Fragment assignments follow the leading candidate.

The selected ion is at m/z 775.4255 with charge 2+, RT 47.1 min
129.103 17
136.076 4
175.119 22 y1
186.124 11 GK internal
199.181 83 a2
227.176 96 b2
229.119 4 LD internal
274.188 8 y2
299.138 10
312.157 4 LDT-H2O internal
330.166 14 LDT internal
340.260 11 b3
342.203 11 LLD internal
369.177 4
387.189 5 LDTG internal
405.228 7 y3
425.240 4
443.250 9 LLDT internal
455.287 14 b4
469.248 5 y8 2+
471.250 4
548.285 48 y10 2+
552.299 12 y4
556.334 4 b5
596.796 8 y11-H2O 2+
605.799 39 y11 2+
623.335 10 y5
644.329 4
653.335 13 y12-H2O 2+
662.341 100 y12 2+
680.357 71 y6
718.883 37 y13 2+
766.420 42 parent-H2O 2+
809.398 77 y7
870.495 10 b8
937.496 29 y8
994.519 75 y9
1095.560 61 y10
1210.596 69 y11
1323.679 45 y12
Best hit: LLLDTGKEGAFMVR (confident, 99%)
Elemental formula: C69H116N18O20S
Calculated monoisotopic mass: 1548.8334 Da
Precursor mass error: +2.0 ppm
Intensity explained: 96%
Backbone bonds with an ion: 13 of 13

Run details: The sample was sourced from Homo sapiens. Peptides were generated by digestion with trypsin. The experiment used HCD for fragmentation.